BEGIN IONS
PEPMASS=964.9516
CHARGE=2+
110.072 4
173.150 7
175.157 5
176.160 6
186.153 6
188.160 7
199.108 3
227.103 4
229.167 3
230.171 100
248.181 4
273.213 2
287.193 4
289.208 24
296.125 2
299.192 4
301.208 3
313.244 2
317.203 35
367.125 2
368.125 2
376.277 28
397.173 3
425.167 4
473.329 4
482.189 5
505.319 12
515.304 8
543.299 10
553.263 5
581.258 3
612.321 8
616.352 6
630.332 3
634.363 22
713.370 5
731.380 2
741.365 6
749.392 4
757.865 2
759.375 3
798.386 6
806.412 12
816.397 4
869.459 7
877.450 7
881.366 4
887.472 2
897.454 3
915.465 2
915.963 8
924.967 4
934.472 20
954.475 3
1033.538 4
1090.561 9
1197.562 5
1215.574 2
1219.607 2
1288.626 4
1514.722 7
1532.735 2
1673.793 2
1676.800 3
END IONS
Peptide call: [TMT6plex]-SPES[Phospho]EGVGAGDEEK[TMT6plex] - 0.99
Molecular formula: C71[13C]8H128N17[15N]2O34P; Theoretical neutral mass: 1927.8818 Da; Error: +3.6 ppm; Explained intensity: 74%; Bonds covered: 12 of 13; From protein: M-phase phosphoprotein 8 (Mphosph8, Q3TYA6); Taxon: Mus musculus; Observed mass: 1927.889 Da; Residues the ladder does not order: P2-E3
Peak assignments: intact tag 230.17, b1 317.20, y1 376.28, a1 289.21, y3 634.36, y7 934.47, y5 806.41, y2 505.32, b3 543.30, y9 1090.56, b4-H3PO4 612.32, precursor-H3PO4²⁺ 915.96, a3 515.30, y6 877.45, y13-H3PO4 1514.72, b6-H3PO4 798.39, y3-H2O 616.35, b5-H3PO4 741.37, b11-H3PO4 1197.56, y11-H3PO4 1288.63, y4 749.39, y8 1033.54, internal PE 227.10, b7-H3PO4 897.45, internal PE-CO 199.11, b8-H3PO4 954.48, y4-H2O 731.38, y13-H3PO4²⁺ 757.87, y10 1219.61

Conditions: Source organism: Mus musculus. Sample conditions: strain: C57BL/6J; material: pancreatic islets.